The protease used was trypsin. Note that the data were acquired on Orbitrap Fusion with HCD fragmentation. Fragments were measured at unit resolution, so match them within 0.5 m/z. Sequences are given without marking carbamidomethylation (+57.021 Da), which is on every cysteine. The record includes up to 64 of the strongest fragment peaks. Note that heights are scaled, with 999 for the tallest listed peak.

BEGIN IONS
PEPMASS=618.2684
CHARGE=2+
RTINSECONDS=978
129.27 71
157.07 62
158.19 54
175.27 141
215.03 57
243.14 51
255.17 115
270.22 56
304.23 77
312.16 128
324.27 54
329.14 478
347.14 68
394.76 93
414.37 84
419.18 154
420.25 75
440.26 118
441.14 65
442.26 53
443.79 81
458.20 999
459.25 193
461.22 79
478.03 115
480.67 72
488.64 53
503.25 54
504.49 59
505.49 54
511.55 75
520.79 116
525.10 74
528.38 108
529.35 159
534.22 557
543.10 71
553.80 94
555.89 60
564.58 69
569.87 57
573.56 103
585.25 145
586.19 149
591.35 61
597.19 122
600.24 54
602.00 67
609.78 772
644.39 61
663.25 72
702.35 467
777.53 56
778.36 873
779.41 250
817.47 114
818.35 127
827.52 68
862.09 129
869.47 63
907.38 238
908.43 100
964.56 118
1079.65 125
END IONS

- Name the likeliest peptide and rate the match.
  RFDDEDEGPR
Confidence: 0.99

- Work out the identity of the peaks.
  129.27 a1, 157.07 y1-H2O, 175.27 y1, 255.17 y2-NH3, 304.23 b2, 312.16 y3-NH3, 329.14 y3, 419.18 b3, 440.26 y4-H2O, 458.20 y4, 459.25 y4 M+1, 534.22 b4, 663.25 b5, 702.35 y6, 778.36 b6, 779.41 b6 M+1, 817.47 y7, 907.38 b7, 908.43 b7 M+1, 964.56 b8, 1079.65 y9

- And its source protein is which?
  Uncharacterized protein (KEC54_11405, A0AAX3WN23), residues 69 to 78.